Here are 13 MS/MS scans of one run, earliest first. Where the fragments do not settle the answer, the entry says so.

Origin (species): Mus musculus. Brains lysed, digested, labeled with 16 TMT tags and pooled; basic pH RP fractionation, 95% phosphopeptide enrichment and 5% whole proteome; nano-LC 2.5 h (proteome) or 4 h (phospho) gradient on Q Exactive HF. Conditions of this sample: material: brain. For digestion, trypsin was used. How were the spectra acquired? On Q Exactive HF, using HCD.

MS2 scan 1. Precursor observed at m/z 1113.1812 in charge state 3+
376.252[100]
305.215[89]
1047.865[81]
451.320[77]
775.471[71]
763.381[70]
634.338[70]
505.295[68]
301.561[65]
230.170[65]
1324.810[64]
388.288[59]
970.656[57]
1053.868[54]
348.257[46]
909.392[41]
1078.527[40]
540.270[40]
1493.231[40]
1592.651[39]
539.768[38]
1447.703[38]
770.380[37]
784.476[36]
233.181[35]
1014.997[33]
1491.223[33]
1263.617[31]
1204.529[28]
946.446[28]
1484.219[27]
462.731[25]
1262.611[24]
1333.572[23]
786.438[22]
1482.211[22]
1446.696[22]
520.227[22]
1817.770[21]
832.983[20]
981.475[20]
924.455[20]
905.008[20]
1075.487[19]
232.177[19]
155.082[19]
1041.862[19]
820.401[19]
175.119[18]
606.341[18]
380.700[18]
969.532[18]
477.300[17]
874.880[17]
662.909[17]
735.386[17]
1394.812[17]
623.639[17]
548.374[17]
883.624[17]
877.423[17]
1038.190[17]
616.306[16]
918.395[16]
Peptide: [+304.2071]-AEEEGGS[+79.9663]EEEGSDRS[+79.9663]PQESK[+304.2071]K[+304.2071]
ID confidence: very strong, 99%
Intensity explained: 47% | Precursor neutral mass: 3336.522 Da
Ion assignments:
mz,ion
305.215,cleaved tag
348.257,a1
376.252,b1
451.320,y1
477.300,a2
505.295,b2
606.341,a3
634.338,b3
662.909,y6++
735.386,a4
763.381,b4
775.471,y8-H3PO4++
820.401,b5
832.983,y9-H3PO4++
874.880,b14-H3PO4++
877.423,b6
883.624,y2
905.008,y11-H3PO4++
946.446,b7-H3PO4
969.532,y12-H3PO4++
970.656,y3
1075.487,b8-H3PO4
1204.529,b9-H3PO4
1324.810,y6
1333.572,b10-H3PO4
1592.651,b13-H3PO4

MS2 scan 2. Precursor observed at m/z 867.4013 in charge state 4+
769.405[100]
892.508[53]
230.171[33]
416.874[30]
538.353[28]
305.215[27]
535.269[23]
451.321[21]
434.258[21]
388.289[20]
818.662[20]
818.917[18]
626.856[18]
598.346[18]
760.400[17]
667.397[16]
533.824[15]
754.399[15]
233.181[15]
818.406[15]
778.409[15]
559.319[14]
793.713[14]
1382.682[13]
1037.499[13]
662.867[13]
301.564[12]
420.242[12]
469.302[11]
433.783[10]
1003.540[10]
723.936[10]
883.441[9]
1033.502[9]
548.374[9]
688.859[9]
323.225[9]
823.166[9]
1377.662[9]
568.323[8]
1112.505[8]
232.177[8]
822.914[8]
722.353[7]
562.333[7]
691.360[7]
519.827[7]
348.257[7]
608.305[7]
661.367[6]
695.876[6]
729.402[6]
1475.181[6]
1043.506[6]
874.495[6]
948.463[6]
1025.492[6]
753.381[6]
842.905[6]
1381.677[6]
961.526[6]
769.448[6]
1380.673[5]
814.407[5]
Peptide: [+304.2071]-EK[+304.2071]AEEEGGS[+79.9663]EEEGSDRS[+79.9663]PQESK[+304.2071]
ID confidence: very strong, 98%
Intensity explained: 37% | Precursor neutral mass: 3465.576 Da
Ion assignments:
mz,ion
305.215,cleaved tag
433.783,b2++
434.258,b1
451.321,y1
469.302,b3++
533.824,b4++
538.353,y2
559.319,y7-H3PO4++
598.346,b5++
608.305,y7++
662.867,b6++
667.397,y3
688.859,y10-H3PO4++
753.381,y11-H3PO4++
754.399,b9-H3PO4++
818.917,b10-H3PO4++
842.905,parent-H3PO4++++
874.495,y5-H2O
883.441,b11-H3PO4++
892.508,y5
961.526,y6-H3PO4

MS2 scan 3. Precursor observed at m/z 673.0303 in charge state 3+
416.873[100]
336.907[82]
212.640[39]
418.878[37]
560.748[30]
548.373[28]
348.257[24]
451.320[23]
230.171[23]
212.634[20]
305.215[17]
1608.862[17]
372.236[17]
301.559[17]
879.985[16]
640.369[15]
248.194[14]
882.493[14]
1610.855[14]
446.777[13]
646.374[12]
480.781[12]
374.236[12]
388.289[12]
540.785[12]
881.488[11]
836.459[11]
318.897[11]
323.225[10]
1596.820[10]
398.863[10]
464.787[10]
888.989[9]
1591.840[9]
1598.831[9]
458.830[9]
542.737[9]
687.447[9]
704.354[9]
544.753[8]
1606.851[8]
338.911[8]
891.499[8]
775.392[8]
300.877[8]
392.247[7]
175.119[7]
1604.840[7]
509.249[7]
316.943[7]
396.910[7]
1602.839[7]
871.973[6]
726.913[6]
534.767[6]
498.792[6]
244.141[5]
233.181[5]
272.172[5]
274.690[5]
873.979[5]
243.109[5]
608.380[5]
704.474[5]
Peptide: [+304.2071]-SNS[+79.9663]EANQVVRPK[+304.2071]
ID confidence: moderate, 70%
Competing matches: [+304.2071]-S[+79.9663]NSEANQVVRPK[+304.2071], very weak, 20%
Localization is not certain.
Precursor neutral mass: 2016.069 Da
Ion assignments for the leading candidate:
mz,ion
274.690,y2++
305.215,cleaved tag
392.247,b1
451.320,y1
548.373,y2
608.380,y8++
640.369,parent-H3PO4+++
687.447,y3-NH3
704.354,b4-H3PO4
704.474,y3
775.392,b5-H3PO4

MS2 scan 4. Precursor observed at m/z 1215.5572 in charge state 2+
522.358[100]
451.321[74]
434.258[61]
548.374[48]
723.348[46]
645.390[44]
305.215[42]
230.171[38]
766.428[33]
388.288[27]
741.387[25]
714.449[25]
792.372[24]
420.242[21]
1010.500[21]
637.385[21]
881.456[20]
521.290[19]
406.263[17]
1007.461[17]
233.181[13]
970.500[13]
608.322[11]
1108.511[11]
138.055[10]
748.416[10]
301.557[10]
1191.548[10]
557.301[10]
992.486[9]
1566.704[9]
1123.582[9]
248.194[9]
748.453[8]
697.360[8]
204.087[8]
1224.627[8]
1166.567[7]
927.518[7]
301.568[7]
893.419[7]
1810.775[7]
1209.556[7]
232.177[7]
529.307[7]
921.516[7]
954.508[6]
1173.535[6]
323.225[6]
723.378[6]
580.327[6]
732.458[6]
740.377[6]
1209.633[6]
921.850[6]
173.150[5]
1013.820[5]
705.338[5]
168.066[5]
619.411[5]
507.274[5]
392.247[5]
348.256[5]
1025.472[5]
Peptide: [+304.2071]-ESSDSTNT[+79.9663]TIEDEDAK[+304.2071]
ID confidence: moderate, 70%
Competing matches: [+304.2071]-ESSDS[+79.9663]TNTTIEDEDAK[+304.2071], very weak, 15%; [+304.2071]-ESSDST[+79.9663]NTTIEDEDAK[+304.2071], very weak, 5%
Localization is not certain.
Precursor neutral mass: 2429.100 Da
Ion assignments for the leading candidate:
mz,ion
305.215,cleaved tag
406.263,a1
434.258,b1
451.321,y1
521.290,b2
522.358,y2
580.327,a3
608.322,b3
637.385,y3
705.338,b4-H2O
723.348,b4
748.416,y4-H2O
766.428,y4
792.372,b5-H2O
881.456,y5
893.419,b6-H2O
992.486,y6-H2O
1007.461,b7-H2O
1010.500,y6
1025.472,b7
1108.511,b8-H3PO4
1123.582,y7
1166.567,parent-H3PO4++
1209.556,b9-H3PO4
1224.627,y8
1566.704,b12-H3PO4
1810.775,b14-H3PO4

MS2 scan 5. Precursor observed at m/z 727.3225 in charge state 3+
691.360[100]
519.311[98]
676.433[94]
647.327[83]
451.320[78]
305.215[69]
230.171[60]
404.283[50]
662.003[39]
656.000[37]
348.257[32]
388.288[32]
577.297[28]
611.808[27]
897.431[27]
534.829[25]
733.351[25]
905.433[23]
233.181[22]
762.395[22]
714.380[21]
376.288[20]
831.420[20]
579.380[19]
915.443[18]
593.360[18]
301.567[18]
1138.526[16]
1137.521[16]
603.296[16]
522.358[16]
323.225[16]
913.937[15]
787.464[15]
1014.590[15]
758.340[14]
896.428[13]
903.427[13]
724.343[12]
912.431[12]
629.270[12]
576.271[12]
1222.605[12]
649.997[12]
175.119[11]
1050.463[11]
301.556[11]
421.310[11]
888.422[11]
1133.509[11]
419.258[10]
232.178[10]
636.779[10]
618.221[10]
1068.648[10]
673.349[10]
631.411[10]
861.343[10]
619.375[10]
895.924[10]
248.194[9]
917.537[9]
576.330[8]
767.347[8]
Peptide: no peptide assigned
Precursor neutral mass: 2178.946 Da

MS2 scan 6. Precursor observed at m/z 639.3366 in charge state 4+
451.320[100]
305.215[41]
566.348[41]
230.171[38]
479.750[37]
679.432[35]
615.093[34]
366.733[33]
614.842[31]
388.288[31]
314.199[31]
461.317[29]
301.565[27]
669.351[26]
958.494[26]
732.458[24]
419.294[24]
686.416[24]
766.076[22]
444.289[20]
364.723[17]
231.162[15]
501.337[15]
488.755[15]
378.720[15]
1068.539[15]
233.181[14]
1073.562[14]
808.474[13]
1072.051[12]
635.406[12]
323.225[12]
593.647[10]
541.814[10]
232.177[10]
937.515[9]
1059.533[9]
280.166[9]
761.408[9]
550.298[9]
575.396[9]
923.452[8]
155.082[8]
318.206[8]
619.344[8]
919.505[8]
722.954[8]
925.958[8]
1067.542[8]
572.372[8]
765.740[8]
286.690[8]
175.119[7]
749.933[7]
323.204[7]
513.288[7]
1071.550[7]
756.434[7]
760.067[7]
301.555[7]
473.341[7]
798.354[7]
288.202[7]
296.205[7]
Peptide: [+304.2071]-RPS[+79.9663]ESDK[+304.2071]EEELDK[+304.2071]
ID confidence: strong, 95%
Intensity explained: 44% | Precursor neutral mass: 2553.317 Da
Ion assignments:
mz,ion
231.162,b1++
305.215,cleaved tag
314.199,b3-H3PO4++
378.720,b4-H3PO4++
451.320,y1
461.317,b1
479.750,b6-H3PO4++
566.348,y2
614.842,parent-H3PO4++++
615.093,parent-H3PO4++++ isotope
679.432,y3
749.933,y7++
756.434,b4-H3PO4
808.474,y4
919.505,y5-H2O
937.515,y5
958.494,b6-H3PO4

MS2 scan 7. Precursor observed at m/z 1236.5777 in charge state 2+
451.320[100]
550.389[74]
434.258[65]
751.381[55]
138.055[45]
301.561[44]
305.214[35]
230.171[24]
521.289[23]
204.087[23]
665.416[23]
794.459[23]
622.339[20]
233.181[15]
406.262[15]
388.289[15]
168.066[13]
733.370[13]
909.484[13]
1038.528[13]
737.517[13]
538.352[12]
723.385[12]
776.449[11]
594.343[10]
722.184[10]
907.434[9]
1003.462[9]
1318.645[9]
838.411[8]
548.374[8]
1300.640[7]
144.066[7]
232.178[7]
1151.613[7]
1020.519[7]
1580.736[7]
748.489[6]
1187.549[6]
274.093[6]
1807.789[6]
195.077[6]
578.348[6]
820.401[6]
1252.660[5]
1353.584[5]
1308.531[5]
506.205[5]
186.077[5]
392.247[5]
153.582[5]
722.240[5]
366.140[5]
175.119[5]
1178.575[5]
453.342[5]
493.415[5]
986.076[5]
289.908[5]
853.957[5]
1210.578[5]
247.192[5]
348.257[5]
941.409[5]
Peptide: [+304.2071]-ESTESS[+79.9663]NTTIEDEDVK[+304.2071]
ID confidence: moderate, 80%
Competing matches: [+304.2071]-ESTESSNT[+79.9663]TIEDEDVK[+304.2071], very weak, 15%
Localization is not certain.
Precursor neutral mass: 2471.141 Da
Ion assignments for the leading candidate:
mz,ion
305.214,cleaved tag
406.262,a1
434.258,b1
451.320,y1
521.289,b2
550.389,y2
594.343,a3
622.339,b3
665.416,y3
723.385,a4
733.370,b4-H2O
751.381,b4
776.449,y4-H2O
794.459,y4
820.401,b5-H2O
838.411,b5
907.434,b6-H3PO4
909.484,y5
1020.519,y6-H2O
1038.528,y6
1151.613,y7
1252.660,y8
1580.736,b12-H3PO4

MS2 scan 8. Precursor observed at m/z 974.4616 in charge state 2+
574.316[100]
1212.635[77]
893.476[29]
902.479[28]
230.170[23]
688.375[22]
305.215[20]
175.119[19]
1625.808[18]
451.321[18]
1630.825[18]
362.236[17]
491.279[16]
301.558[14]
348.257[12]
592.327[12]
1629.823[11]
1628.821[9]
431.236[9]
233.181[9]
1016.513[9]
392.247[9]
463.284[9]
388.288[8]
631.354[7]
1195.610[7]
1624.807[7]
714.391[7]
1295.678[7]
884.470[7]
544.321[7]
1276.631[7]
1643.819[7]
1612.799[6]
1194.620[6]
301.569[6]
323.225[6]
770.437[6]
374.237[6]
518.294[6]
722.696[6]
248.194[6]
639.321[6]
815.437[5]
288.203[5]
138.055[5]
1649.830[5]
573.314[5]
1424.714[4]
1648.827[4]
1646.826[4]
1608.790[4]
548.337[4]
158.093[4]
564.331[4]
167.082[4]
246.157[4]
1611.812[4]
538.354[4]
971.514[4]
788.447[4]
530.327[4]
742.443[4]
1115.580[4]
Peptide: [+304.2071]-GET[+79.9663]PVNSTM[+15.9949]SIGQAR
ID confidence: weak, 50%
Competing matches: [+304.2071]-GETPVNS[+79.9663]TM[+15.9949]SIGQAR, very weak, 35%; [+304.2071]-GETPVNST[+79.9663]M[+15.9949]SIGQAR, very weak, 10%
Localization is not certain.
Precursor neutral mass: 1946.909 Da
Ion assignments for the leading candidate:
mz,ion
158.093,y1-NH3
175.119,y1
246.157,y2
305.215,cleaved tag
362.236,b1
431.236,y4
463.284,a2
491.279,b2
544.321,y5
574.316,b3-H3PO4
631.354,y6
714.391,y7-CH4SO
770.437,b5-H3PO4
815.437,y8-CH4SO
971.514,b7-H3PO4
1016.513,y10-CH4SO
1115.580,y11-CH4SO
1212.635,y12-CH4SO
1276.631,y12

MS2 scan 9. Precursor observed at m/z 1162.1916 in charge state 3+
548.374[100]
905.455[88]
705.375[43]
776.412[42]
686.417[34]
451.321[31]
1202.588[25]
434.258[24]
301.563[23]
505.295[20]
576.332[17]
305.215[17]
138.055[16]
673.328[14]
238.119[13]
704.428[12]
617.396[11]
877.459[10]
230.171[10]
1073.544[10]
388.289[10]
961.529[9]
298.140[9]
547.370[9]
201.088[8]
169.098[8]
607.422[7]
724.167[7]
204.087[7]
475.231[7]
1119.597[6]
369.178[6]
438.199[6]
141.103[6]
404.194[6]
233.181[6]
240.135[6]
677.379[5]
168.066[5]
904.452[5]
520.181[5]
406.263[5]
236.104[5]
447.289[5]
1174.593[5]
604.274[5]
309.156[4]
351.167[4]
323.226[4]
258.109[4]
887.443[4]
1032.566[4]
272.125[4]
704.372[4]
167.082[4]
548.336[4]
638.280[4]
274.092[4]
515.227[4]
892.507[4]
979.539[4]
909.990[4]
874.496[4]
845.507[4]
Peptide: [+304.2071]-EAAEAEPAEPSS[+79.9663]PAAEAEGASASSTSS[+79.9663]PK[+304.2071]
ID confidence: weak, 60%
Competing matches: [+304.2071]-EAAEAEPAEPSSPAAEAEGAS[+79.9663]ASSTSS[+79.9663]PK[+304.2071], very weak, 15%; [+304.2071]-EAAEAEPAEPS[+79.9663]SPAAEAEGASASSTSS[+79.9663]PK[+304.2071], very weak, 15%
Localization is not certain.
Precursor neutral mass: 3483.553 Da
Ion assignments for the leading candidate:
mz,ion
141.103,internal PA-CO
169.098,internal PA
201.088,internal AE
240.135,internal PAA
258.109,internal AEG
272.125,internal AAE
298.140,internal AEP
305.215,cleaved tag
369.178,internal AEPA
406.263,a1
434.258,b1
451.321,y1
505.295,b2
520.181,internal PSS[+79.9663]PA
548.336,a3
548.374,y2
576.332,b3
617.396,y3-H3PO4
677.379,a4
704.428,y4-H3PO4
705.375,b4
776.412,b5
877.459,a6
887.443,b6-H2O
892.507,y6-H3PO4
905.455,b6
979.539,y7-H3PO4
1073.544,b8
1174.593,a9
1202.588,b9

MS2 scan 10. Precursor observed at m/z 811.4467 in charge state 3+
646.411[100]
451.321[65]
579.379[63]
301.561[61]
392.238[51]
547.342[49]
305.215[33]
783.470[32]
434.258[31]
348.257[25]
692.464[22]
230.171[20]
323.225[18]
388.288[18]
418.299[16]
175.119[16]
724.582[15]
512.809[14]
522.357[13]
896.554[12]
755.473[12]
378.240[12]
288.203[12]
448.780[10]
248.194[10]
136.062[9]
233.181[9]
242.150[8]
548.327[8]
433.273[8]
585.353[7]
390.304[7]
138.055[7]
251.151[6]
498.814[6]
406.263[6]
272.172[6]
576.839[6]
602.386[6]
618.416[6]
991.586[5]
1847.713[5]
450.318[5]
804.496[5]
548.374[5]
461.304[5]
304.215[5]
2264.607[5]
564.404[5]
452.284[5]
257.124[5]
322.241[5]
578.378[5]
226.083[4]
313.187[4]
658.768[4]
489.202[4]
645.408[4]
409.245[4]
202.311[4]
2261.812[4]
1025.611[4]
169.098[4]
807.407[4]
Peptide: [+304.2071]-EIVHIQAGQC[+58.0055]GNQIGAK[+304.2071]
ID confidence: weak, 45%
Competing matches: [+304.2071]-EIVHLQAGQC[+58.0055]GNQIGAK[+304.2071], weak, 45%
I/L variants: identical fragment masses.
Precursor neutral mass: 2431.318 Da
Ion assignments for the leading candidate:
mz,ion
242.150,internal IQ
251.151,internal HI
257.124,internal QAG
305.215,cleaved tag
313.187,internal IQA
392.238,b4++
406.263,a1
434.258,b1
448.780,b5++
451.321,y1
512.809,b6++
522.357,y2
547.342,b2
548.327,b7++
576.839,b8++
579.379,y3
618.416,a3
646.411,b3
692.464,y4
755.473,a4
783.470,b4
896.554,b5
991.586,y7

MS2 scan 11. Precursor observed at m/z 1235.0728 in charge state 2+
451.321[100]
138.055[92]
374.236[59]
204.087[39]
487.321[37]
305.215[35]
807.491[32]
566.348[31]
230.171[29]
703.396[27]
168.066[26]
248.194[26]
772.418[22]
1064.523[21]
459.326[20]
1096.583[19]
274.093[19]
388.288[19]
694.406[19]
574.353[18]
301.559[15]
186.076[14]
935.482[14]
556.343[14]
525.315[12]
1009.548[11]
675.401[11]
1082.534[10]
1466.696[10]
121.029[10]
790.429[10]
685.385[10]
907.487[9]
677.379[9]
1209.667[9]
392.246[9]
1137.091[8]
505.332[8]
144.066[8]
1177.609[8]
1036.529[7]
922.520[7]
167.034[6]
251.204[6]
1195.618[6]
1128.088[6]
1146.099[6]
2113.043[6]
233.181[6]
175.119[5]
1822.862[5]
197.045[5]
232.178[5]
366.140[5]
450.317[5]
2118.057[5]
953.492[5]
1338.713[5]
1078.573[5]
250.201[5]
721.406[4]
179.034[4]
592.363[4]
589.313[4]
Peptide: [+304.2071]-SLSES[+79.9663]YELS[+79.9663]SDLQDK[+304.2071]
ID confidence: weak, 45%
Competing matches: [+304.2071]-SLSES[+79.9663]Y[+79.9663]ELSSDLQDK[+304.2071], weak, 40%
Localization is not certain.
Precursor neutral mass: 2468.131 Da
Ion assignments for the leading candidate:
mz,ion
305.215,cleaved tag
392.246,b1
451.321,y1
487.321,b2-H2O
505.332,b2
566.348,y2
574.353,b3-H2O
592.363,b3
677.379,y3-NH3
694.406,y3
703.396,b4-H2O
721.406,b4
790.429,b5-H3PO4
807.491,y4
922.520,y5
953.492,b6-H3PO4
1009.548,y6
1078.573,y7-H3PO4
1082.534,b7-H3PO4
1195.618,b8-H3PO4

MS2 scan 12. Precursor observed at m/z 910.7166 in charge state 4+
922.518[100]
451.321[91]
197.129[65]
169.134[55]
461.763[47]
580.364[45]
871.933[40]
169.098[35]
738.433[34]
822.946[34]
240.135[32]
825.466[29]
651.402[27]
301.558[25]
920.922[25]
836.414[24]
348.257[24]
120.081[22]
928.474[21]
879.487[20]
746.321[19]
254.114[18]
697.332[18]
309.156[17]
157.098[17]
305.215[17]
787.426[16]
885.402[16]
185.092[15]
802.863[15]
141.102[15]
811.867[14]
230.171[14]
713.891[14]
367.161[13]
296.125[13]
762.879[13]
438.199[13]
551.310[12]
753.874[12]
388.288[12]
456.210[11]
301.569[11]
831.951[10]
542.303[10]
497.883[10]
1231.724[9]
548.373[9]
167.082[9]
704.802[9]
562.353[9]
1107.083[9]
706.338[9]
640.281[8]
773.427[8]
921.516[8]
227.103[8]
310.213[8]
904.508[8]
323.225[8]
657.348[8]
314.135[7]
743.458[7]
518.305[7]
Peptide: [+304.2071]-RRGS[+79.9663]GS[+79.9663]VDETLFALPAASEPVIPSSAEK[+304.2071]
ID confidence: strong, 90%
Intensity explained: 73% | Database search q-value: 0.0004 | Precursor neutral mass: 3638.837 Da
Ion assignments:
mz,ion
120.081,imm. F
141.102,internal PA-CO
157.098,internal PS-CO
167.082,internal PS-H2O
169.098,internal PA
169.134,internal PV-CO
185.092,internal PS
197.129,internal PV
227.103,internal EP
240.135,internal PAA
296.125,internal SEP-H2O
305.215,cleaved tag
310.213,internal PVI
314.135,internal SEP
451.321,y1
456.210,internal PAASE
461.763,y6++
518.305,y7++
562.353,y2-H2O
580.364,y2
640.281,b8++
651.402,y3
704.802,b9++
706.338,b10-H3PO4++
738.433,y4
743.458,b4-H3PO4
746.321,b10-H2O++
762.879,b11-H3PO4++
802.863,b11-H2O++
811.867,b11++
825.466,y5
836.414,b12-H3PO4++
871.933,b13-H3PO4++
885.402,b12++
904.508,y6-H2O
920.922,b13++
922.518,y6
928.474,b14-H3PO4++
1231.724,y9

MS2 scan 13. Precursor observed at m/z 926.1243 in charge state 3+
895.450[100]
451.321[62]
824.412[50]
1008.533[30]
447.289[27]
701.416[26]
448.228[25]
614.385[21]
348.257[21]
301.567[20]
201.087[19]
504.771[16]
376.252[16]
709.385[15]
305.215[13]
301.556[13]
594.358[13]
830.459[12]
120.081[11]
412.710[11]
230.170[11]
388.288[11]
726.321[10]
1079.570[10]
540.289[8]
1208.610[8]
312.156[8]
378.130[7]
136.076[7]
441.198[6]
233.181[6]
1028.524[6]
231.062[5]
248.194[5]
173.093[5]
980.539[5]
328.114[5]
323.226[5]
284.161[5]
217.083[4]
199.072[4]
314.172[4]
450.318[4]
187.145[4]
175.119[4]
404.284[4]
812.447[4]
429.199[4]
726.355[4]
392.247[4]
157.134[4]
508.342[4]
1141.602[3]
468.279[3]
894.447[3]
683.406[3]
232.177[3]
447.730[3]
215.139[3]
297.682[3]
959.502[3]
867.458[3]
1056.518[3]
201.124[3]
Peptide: [+304.2071]-AAFDDAIAELDTLS[+79.9663]EESYK[+304.2071]
ID confidence: strong, 90%
Competing matches: [+304.2071]-AAFDDAIAELDT[+79.9663]LSEESYK[+304.2071], very weak, 5%
Localization is not certain.
Intensity explained: 71% | Precursor neutral mass: 2775.351 Da
Ion assignments for the leading candidate:
mz,ion
120.081,imm. F
136.076,imm. Y
173.093,internal AE-CO
187.145,internal TL-CO
199.072,internal DT-H2O
201.087,internal AE
215.139,internal TL
217.083,internal DT
231.062,internal DD
305.215,cleaved tag
314.172,internal IAE
348.257,a1
376.252,b1
378.130,internal FDD
429.199,internal AELD
447.289,b2
451.321,y1
594.358,b3
614.385,y2
683.406,y3-H2O
701.416,y3
709.385,b4
812.447,y4-H2O
824.412,b5
830.459,y4
867.458,a6
895.450,b6
959.502,y5
980.539,a7
1008.533,b7
1028.524,y6-H3PO4
1079.570,b8
1141.602,y7-H3PO4
1208.610,b9